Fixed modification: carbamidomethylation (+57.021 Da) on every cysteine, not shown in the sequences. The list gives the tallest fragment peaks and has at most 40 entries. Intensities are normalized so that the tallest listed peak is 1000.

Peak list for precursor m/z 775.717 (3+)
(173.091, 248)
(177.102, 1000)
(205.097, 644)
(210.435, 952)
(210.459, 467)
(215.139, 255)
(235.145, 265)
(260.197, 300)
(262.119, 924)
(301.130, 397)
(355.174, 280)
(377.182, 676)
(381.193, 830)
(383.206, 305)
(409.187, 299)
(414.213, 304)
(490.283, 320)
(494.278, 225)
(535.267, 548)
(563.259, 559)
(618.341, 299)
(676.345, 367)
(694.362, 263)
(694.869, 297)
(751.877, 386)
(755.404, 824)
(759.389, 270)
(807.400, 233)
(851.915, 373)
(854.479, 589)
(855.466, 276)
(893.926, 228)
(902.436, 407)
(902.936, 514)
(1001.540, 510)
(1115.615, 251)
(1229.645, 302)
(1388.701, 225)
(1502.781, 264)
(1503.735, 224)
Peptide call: GFGFITAEDGTDLFVHQTEIK
Confidence in the match: almost certain, 99%
Matched intensity: 60%
Cleavages seen: 14 of 20
Protein: Cold-shock DNA-binding domain-containing protein (TGME49_320600, S8GSM3)
Observed mass: 2324.129 Da
Annotation: y2 (260.197), y4 (490.283), y5 (618.341), y6 (755.404), y7 (854.479), y8 (1001.540), y10 (1229.645), y13++ (751.877), y15++ (851.915), y16++ (902.436), b2 (205.097), b3 (262.119), b4 (409.187), b7 (694.362), y14-H2O++ (807.400), y16-NH3++ (893.926), b7-H2O (676.345), a2 (177.102), a4 (381.193), TA internal (173.091), IT internal (215.139), y16++ isotope (902.936)

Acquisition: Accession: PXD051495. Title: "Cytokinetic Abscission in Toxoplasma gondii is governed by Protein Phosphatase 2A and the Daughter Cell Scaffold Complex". Origin (species): Toxoplasma gondii. The proteins were cleaved with trypsin. Instrument: Q Exactive HF.